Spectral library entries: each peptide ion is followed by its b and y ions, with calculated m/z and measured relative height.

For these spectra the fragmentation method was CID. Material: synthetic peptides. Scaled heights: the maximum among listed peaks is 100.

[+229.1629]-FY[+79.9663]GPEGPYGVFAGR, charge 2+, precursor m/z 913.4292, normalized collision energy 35
1651.740 / 8 [b13]
1594.718 / 7 [b12]
1523.681 / 11 [b11]
1449.620 / 20 [y13]
1376.613 / 23 [b10]
1277.544 / 11 [b9]
1220.523 / 16 [b8]
1206.590 / 31 [y12]
1149.569 / 22 [y11]
1057.459 / 2 [b7]
1052.516 / 2 [y10]
960.407 / 31 [b6]
923.473 / 100 [y9]
903.385 / 52 [b5]
866.452 / 33 [y8]
774.343 / 4 [b4]
769.399 / 4 [y7]
725.314 / 2 [y13^2]
677.290 / 17 [b3]
620.268 / 23 [b2]
606.336 / 22 [y6]
549.314 / 6 [y5]
450.246 / 25 [y4]
377.239 / 17 [b1]
303.178 / 4 [y3]

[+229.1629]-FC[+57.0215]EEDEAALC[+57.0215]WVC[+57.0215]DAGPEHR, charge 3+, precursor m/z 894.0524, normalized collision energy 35
1739.761 / 4 [b12]
1641.726 / 5 [y14]
1640.692 / 10 [b11]
1499.652 / 4 [y12]
1454.613 / 28 [b10]
1386.568 / 29 [y11]
1294.582 / 70 [b9]
1253.519 / 19 [b19^2]
1226.537 / 44 [y10]
1181.498 / 64 [b8]
1152.459 / 12 [y19^2]
1110.461 / 38 [b7]
1072.444 / 4 [y18^2]
1040.458 / 64 [y9]
1039.424 / 33 [b6]
943.401 / 9 [y16^2]
941.389 / 100 [y8]
910.381 / 24 [b5]
885.888 / 20 [y15^2]
821.367 / 16 [y14^2]
795.354 / 25 [b4]
785.848 / 5 [y13^2]
781.359 / 27 [y7]
750.330 / 12 [y12^2]
693.788 / 18 [y11^2]
666.312 / 89 [b3]
613.772 / 9 [y10^2]
595.295 / 46 [y5]
538.273 / 25 [y4]
537.269 / 10 [b2]
471.198 / 8 [y8^2]
441.220 / 4 [y3]
391.183 / 3 [y7^2]
377.239 / 6 [b1]
312.178 / 10 [y2]
269.640 / 2 [y4^2]

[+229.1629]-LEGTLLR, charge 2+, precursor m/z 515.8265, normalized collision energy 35
856.534 / 64 [b6]
743.450 / 100 [b5]
688.399 / 36 [y6]
630.366 / 40 [b4]
559.356 / 49 [y5]
529.318 / 5 [b3]
472.297 / 39 [b2]
401.287 / 3 [y3]
344.703 / 2 [y6^2]
343.254 / 15 [b1]
288.203 / 3 [y2]
175.119 / 29 [y1]

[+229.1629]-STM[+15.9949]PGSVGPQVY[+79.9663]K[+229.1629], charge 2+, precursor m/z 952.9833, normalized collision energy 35
1588.764 / 5 [y12]
1529.691 / 8 [b12]
1487.717 / 3 [y11]
1340.681 / 69 [y10]
1286.661 / 12 [b11]
1243.629 / 17 [y9]
1187.593 / 13 [b10]
1186.607 / 14 [y8]
1099.575 / 17 [y7]
1059.534 / 2 [b9]
1000.507 / 98 [y6]
962.481 / 9 [b8]
943.485 / 100 [y5]
905.460 / 84 [b7]
846.432 / 11 [y4]
806.392 / 17 [b6]
794.886 / 6 [y12^2]
744.362 / 2 [y11^2]
719.360 / 12 [b5]
718.374 / 18 [y3]
670.844 / 10 [y10^2]
662.338 / 1 [b4]
619.305 / 29 [y2]
593.807 / 2 [y8^2]
565.285 / 39 [b3]
550.291 / 3 [y7^2]
418.250 / 21 [b2]
376.276 / 17 [y1]
317.202 / 5 [b1]

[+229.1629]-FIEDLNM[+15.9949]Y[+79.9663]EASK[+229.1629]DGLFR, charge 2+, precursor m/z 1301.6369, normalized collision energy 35
1995.954 / 6 [b12]
1983.908 / 6 [y14]
1868.881 / 33 [y13]
1755.797 / 6 [y12]
1641.755 / 7 [y11]
1638.696 / 3 [b11]
1551.664 / 9 [b10]
1494.719 / 6 [y10]
1480.627 / 12 [b9]
1351.584 / 6 [b8]
1251.689 / 60 [y9]
1214.581 / 16 [b16^2]
1141.047 / 6 [b15^2]
1122.647 / 25 [y8]
1113.521 / 21 [y16^2]
1108.555 / 10 [b7]
1084.505 / 5 [b14^2]
1056.979 / 8 [y15^2]
1055.994 / 10 [b13^2]
1051.610 / 27 [y7]
998.481 / 10 [b12^2]
992.458 / 10 [y14^2]
964.578 / 12 [y6]
961.519 / 22 [b6]
934.944 / 8 [y13^2]
878.402 / 1 [y12^2]
847.476 / 18 [b5]
821.381 / 9 [y11^2]
734.392 / 100 [b4]
626.348 / 2 [y9^2]
619.365 / 25 [b3]
607.320 / 8 [y5]
561.827 / 1 [y8^2]
492.293 / 80 [y4]
490.323 / 10 [b2]
435.271 / 2 [y3]
377.239 / 10 [b1]

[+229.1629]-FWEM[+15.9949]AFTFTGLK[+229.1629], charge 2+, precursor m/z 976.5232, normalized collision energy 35
1576.771 / 31 [b11]
1575.808 / 21 [y11]
1463.687 / 8 [b10]
1406.665 / 14 [b9]
1389.729 / 17 [y10]
1305.618 / 13 [b8]
1260.686 / 28 [y9]
1158.549 / 20 [b7]
1113.651 / 47 [y8]
1057.501 / 29 [b6]
1042.613 / 63 [y7]
910.433 / 26 [b5]
895.545 / 86 [y6]
839.396 / 21 [b4]
794.497 / 64 [y5]
695.368 / 1 [y10^2]
692.361 / 100 [b3]
647.429 / 56 [y4]
630.847 / 6 [y9^2]
563.318 / 37 [b2]
546.381 / 53 [y3]
489.360 / 13 [y2]
377.239 / 49 [b1]
376.276 / 53 [y1]

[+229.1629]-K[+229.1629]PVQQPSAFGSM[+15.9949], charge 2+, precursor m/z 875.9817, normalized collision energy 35
1441.857 / 8 [b9]
1294.788 / 23 [b8]
1223.751 / 12 [b7]
1164.535 / 31 [y11]
1039.666 / 100 [b5]
911.608 / 31 [b4]
840.356 / 4 [y8]
793.459 / 85 [b11^2]
783.549 / 19 [b3]
749.943 / 35 [b10^2]
721.432 / 69 [b9^2]
712.297 / 50 [y7]
647.898 / 100 [b8^2]
612.379 / 31 [b7^2]
587.428 / 85 [b1]
457.175 / 12 [y4]

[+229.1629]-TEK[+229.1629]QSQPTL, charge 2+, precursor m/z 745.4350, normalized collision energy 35
1160.668 / 26 [b6]
1159.652 / 4 [y8]
1032.609 / 5 [b5]
1030.609 / 5 [y7]
945.577 / 5 [b4]
817.518 / 3 [b3]
679.888 / 22 [b8^2]
629.364 / 9 [b7^2]
580.837 / 100 [b6^2]
580.330 / 3 [y8^2]
516.808 / 12 [b5^2]
473.292 / 6 [b4^2]
460.260 / 5 [b2]
331.218 / 3 [b1]
330.202 / 8 [y3]
233.150 / 1 [y2]

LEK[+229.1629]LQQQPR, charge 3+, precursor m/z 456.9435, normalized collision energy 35
841.534 / 3 [b5]
769.432 / 5 [y6]
713.476 / 9 [b4]
656.347 / 36 [y5]
628.370 / 14 [y8^2]
600.392 / 45 [b3]
597.856 / 3 [b8^2]
563.848 / 100 [y7^2]
549.329 / 14 [b7^2]
528.289 / 94 [y4]
485.300 / 14 [b6^2]
421.271 / 72 [b5^2]
400.230 / 25 [y3]
385.219 / 14 [y6^2]
357.242 / 14 [b4^2]
328.677 / 8 [y5^2]
300.700 / 38 [b3^2]
272.172 / 24 [y2]
264.648 / 2 [y4^2]
243.134 / 20 [b2]
175.119 / 5 [y1]

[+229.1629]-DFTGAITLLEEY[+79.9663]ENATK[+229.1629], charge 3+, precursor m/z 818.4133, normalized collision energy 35
1419.757 / 4 [b11]
1405.645 / 2 [y9]
1292.561 / 9 [y8]
1290.714 / 11 [b10]
1163.518 / 31 [y7]
1161.672 / 29 [b9]
1055.021 / 5 [y16^2]
1048.588 / 23 [b8]
1034.476 / 13 [y6]
981.487 / 9 [y15^2]
935.504 / 21 [b7]
930.963 / 7 [y14^2]
902.453 / 5 [y13^2]
866.934 / 5 [y12^2]
834.456 / 24 [b6]
810.392 / 15 [y11^2]
791.446 / 100 [y5]
759.868 / 19 [y10^2]
721.372 / 14 [b5]
703.326 / 20 [y9^2]
662.403 / 18 [y4]
650.335 / 8 [b4]
646.784 / 19 [y8^2]
593.313 / 5 [b3]
582.263 / 20 [y7^2]
548.361 / 18 [y3]
517.742 / 4 [y6^2]
492.266 / 4 [b2]
477.323 / 40 [y2]
376.276 / 74 [y1]
345.197 / 3 [b1]
331.705 / 3 [y4^2]